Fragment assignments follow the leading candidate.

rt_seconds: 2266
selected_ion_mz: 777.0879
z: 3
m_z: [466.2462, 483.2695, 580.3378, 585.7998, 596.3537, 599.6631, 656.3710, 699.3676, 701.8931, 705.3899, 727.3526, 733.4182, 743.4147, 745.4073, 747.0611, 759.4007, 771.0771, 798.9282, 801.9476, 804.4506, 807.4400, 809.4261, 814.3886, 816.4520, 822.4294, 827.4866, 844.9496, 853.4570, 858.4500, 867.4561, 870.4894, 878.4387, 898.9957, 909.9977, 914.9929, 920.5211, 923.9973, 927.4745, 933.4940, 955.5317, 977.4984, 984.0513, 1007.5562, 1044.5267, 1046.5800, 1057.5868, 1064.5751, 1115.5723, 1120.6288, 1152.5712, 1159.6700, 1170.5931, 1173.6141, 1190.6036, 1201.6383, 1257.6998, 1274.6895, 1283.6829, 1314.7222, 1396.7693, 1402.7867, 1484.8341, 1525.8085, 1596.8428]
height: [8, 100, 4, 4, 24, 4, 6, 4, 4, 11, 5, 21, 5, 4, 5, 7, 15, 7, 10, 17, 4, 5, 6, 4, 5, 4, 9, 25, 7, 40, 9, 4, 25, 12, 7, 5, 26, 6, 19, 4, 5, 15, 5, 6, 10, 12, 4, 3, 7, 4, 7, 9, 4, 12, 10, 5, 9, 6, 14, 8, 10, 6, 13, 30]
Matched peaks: y5 483.27; y6 +I 596.35; y7 +H 733.42; y8 +A 804.45; y9 +E 933.49; y10 +L 1046.58; y11 +L 1159.67; y11²⁺ 580.34; y12 +D 1274.69; y13 +K 1402.79; y13²⁺ 701.89; y15²⁺ +SI 801.95; y16²⁺ +H 870.49; y17²⁺ +G 899.00; y18²⁺ +I 955.53; y19²⁺ +G 984.05; y19³⁺ 656.37; y20²⁺ +F 1057.59; y20³⁺ 705.39; b7 727.35; b8 +S 814.39; b9 +I 927.47; b11 +KD 1170.59; b11²⁺ 585.80; b12 +L 1283.68; b13 +L 1396.77; b14 +E 1525.81; b15 +A 1596.84; b15²⁺ 798.93; b16²⁺ +H 867.46; b17²⁺ +I 924.00; y5-NH3 466.25; b11-H2O 1152.57; b16-H2O²⁺ 858.45; b17-H2O²⁺ 914.99; parent-H2O³⁺ 771.08
Candidate: TNFGIGHSIKDLLEAHIPPGGR (0.99)
Formula: C104H165N31O30
Theoretical neutral mass: 2328.2339 Da
Explained intensity: 74%
Precursor neutral mass: 2328.242 Da
Order not fixed by the main ion series: T1-N2, P18-R22

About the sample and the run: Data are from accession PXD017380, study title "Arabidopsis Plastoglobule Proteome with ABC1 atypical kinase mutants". Sample organism: Arabidopsis thaliana. The sample: strain: Col-0; time: 2.5 weeks growth; medium: soil, 16 hour photoperiod. The digestion used trypsin. Acquired on Q Exactive.